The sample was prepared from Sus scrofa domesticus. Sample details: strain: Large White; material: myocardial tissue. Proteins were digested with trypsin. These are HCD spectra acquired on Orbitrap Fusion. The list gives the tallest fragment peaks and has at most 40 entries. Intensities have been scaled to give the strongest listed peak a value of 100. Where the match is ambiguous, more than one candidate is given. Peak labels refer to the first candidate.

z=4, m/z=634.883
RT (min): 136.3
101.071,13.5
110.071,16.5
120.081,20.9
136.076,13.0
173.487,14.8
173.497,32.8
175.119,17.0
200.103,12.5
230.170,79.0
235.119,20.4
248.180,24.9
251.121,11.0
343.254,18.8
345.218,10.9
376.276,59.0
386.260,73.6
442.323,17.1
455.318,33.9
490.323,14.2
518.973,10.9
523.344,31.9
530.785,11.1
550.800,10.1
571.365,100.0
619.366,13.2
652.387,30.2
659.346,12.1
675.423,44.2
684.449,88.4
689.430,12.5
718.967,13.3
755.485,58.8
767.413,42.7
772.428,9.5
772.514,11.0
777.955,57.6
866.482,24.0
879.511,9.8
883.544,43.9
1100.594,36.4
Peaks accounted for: y1 +K[TMT6plex] 376.28 | y2 +F 523.34 | y3 +E 652.39 | y4 +D 767.41 | y5 +V 866.48 | y7 +PH 1100.59 | y7(2+) 550.80 | y9(2+) +PK[TMT6plex] 777.96 | y9(3+) 518.97 | b1 +[TMT6plex]-L 343.25 | b2 +V 442.32 | b3 +E 571.37 | b4 +I 684.45 | b5 +A 755.49 | b6 +Q 883.54 | b9(2+) +VPK[TMT6plex] 718.97 | internal AQ 200.10 | internal PH 235.12 | internal PK[TMT6plex] 455.32 | internal PK[TMT6plex]PH 689.43 | immonium Q 101.07 | immonium H 110.07 | immonium F 120.08 | cleaved tag 230.17
Peptide: [TMT6plex]-LVEIAQVPK[TMT6plex]PHVDEFK[TMT6plex] (prob. 0.99)
Calculated mass: 2535.5033 Da
Bond coverage: 13 of 15
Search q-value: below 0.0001
Neutral mass: 2535.503 Da